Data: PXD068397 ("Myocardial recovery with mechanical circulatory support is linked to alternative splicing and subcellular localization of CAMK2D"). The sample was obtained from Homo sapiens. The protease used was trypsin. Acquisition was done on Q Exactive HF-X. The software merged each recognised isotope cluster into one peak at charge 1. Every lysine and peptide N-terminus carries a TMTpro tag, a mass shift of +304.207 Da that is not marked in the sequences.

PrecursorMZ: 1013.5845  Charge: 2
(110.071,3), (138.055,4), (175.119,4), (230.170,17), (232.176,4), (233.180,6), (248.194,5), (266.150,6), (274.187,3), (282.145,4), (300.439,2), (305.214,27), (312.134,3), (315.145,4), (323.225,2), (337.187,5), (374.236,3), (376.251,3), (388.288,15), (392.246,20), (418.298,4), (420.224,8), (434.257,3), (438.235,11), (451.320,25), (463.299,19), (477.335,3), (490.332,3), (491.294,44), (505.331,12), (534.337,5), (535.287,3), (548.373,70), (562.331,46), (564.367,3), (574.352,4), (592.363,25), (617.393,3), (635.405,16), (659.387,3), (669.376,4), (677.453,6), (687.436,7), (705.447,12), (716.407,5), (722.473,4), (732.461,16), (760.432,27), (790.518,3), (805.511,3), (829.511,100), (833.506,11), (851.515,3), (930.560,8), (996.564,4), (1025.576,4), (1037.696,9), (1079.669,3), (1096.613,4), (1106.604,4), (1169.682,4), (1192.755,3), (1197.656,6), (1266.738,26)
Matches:
1) WAPTPPAATPPSPK: 0.99
PTMs: only the fixed ones | Elemental formula: C83[13C]14H150N18[15N]4O24 | Precursor error: +0.0 ppm | Intensity explained: 67% | Bonds covered: 12 of 13 | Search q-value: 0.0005 | Source protein: Nascent polypeptide-associated complex subunit alpha, muscle-specific form (NACA, E9PAV3) | Location: 961-974 | Precursor neutral mass: 2025.154 Da
Ion assignments:
(110.071,3) [unknown], (138.055,4) [unknown], (175.119,4) [unknown], (230.170,17) [unknown], (232.176,4) [unknown], (233.180,6) [unknown], (248.194,5) [unknown], (266.150,6) [PPA internal], (274.187,3) [unknown], (282.145,4) [PPS internal], (300.439,2) [unknown], (305.214,27) [tag ion], (312.134,3) [unknown], (315.145,4) [unknown], (323.225,2) [unknown], (337.187,5) [PPAA internal], (374.236,3) [unknown], (376.251,3) [unknown], (388.288,15) [unknown], (392.246,20) [unknown], (418.298,4) [unknown], (420.224,8) [unknown], (434.257,3) [unknown], (438.235,11) [PPAAT internal], (451.320,25) [y1], (463.299,19) [a1], (477.335,3) [unknown], (490.332,3) [unknown], (491.294,44) [b1], (505.331,12) [unknown], (534.337,5) [a2], (535.287,3) [PTPPAA internal], (548.373,70) [y2], (562.331,46) [b2], (564.367,3) [unknown], (574.352,4) [unknown], (592.363,25) [unknown], (617.393,3) [y3-H2O], (635.405,16) [y3], (659.387,3) [b3], (669.376,4) [unknown], (677.453,6) [unknown], (687.436,7) [unknown], (705.447,12) [unknown], (716.407,5) [unknown], (722.473,4) [unknown], (732.461,16) [y4], (760.432,27) [b4], (790.518,3) [unknown], (805.511,3) [unknown], (829.511,100) [y5], (833.506,11) [unknown], (851.515,3) [unknown], (930.560,8) [y6], (996.564,4) [unknown], (1025.576,4) [b7], (1037.696,9) [unknown], (1079.669,3) [unknown], (1096.613,4) [b8], (1106.604,4) [unknown], (1169.682,4) [y9], (1192.755,3) [unknown], (1197.656,6) [b9], (1266.738,26) [y10]